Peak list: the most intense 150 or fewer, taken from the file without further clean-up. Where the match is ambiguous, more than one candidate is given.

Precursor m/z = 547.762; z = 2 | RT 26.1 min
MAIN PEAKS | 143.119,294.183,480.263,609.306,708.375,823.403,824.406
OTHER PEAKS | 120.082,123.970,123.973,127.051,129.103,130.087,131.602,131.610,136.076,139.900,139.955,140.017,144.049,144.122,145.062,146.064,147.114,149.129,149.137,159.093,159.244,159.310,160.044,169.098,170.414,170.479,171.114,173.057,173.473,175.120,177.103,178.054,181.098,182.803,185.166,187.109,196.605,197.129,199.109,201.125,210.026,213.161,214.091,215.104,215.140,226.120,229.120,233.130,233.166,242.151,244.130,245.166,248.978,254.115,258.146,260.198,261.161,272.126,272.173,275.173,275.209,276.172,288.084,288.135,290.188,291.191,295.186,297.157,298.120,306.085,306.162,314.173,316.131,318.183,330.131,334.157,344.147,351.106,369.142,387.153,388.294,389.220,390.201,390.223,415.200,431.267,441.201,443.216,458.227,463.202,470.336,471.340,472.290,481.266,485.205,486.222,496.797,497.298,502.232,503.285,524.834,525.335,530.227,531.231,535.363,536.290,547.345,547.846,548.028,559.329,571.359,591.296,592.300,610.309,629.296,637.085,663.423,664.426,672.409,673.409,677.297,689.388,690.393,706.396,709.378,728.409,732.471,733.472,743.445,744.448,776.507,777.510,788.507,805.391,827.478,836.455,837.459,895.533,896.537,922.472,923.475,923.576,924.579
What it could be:
1. GDVDVEWFK (99%)
Modifications: none; Chemical formula: C51H71N11O16; Calculated monoisotopic mass: 1093.5080 Da; Backbone bonds with an ion: 7 of 8; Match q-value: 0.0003; Neutral mass: 1093.509 Da; Cleavage: one end was not made by the enzyme
Matched peaks: 147.114 -> y1, 294.183 -> y2, 480.263 -> y3, 609.306 -> y4, 708.375 -> y5, 823.403 -> y6, 922.472 -> y7, 173.057 -> b2, 272.126 -> b3, 387.153 -> b4, 486.222 -> b5, 129.103 -> y1-H2O, 130.087 -> y1-NH3, 276.172 -> y2-H2O, 591.296 -> y4-H2O, 805.391 -> y6-H2O, 254.115 -> b3-H2O, 369.142 -> b4-H2O, 145.062 -> a2, 244.130 -> a3, 458.227 -> a5, 187.109 -> internal DV-CO, 201.125 -> internal VE-CO, 215.104 -> internal DV, 229.120 -> internal VE, 288.135 -> internal EW-CO, 298.120 -> internal EW-H2O, 306.162 -> internal WF-CO, 314.173 -> internal VDV, 316.131 -> internal EW, 330.131 -> internal DVD, 334.157 -> internal WF, 344.147 -> internal DVE, 415.200 -> internal VEW, 443.216 -> internal VDVE, 463.202 -> internal EWF, 530.227 -> internal DVEW, 120.082 -> immonium F, 159.093 -> immonium W, 146.064 -> a2 isotope, 295.186 -> y2 isotope, 481.266 -> y3 isotope, 531.231 -> internal DVEW isotope, 592.300 -> y4-H2O isotope, 610.309 -> y4 isotope, 709.378 -> y5 isotope, 824.406 -> y6 isotope, 923.475 -> y7 isotope

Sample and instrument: Sampled organism(s): Candidatus Kuenenia stuttgartensis. Sample conditions: run type: fraction series; strain: CSTR1; material: cell extract; extract: size exclusion fraction F18 (0.5 mL); fraction: F18. The proteins underwent trypsin digestion. Recorded with HCD fragmentation (instrument: Orbitrap Fusion).